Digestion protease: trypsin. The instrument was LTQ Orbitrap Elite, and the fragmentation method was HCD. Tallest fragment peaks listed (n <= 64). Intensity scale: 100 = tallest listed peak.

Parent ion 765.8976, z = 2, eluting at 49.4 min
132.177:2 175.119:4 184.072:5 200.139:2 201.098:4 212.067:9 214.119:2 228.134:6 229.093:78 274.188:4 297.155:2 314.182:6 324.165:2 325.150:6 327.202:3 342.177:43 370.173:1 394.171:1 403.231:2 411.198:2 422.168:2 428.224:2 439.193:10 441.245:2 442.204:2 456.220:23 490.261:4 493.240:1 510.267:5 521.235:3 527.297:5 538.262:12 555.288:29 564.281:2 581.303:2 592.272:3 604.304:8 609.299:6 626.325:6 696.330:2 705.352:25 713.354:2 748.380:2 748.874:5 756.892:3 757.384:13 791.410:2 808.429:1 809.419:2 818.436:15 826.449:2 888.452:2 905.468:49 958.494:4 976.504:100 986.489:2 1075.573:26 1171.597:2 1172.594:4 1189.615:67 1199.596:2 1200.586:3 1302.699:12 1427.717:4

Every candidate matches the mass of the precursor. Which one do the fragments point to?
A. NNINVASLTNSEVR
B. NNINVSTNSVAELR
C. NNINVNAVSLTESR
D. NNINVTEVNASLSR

NNINVASLTNSEVR, listed as A.

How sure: 0.99
Explained peaks: 175.12 y1, 200.14 internal NI-CO, 201.10 a2, 212.07 b2-NH3, 214.12 internal NV, 228.13 internal NI, 229.09 b2, 274.19 y2, 314.18 a3, 324.17 b3-H2O, 325.15 b3-NH3, 327.20 internal INV, 342.18 b3, 403.23 y3, 428.22 a4, 439.19 b4-NH3, 441.25 internal NINV, 456.22 b4, 490.26 y4, 527.30 a5, 538.26 b5-NH3, 555.29 b5, 604.30 y5, 609.30 b6-NH3, 626.33 b6, 696.33 b7-NH3, 705.35 y6, 713.35 b7, 756.89 prec-H2O++, 757.38 prec-NH3++, 808.43 b8-H2O, 809.42 b8-NH3, 818.44 y7, 826.45 b8, 905.47 y8, 958.49 y9-H2O, 976.50 y9, 1075.57 y10, 1171.60 y11-H2O, 1172.59 y11-NH3, 1189.62 y11, 1302.70 y12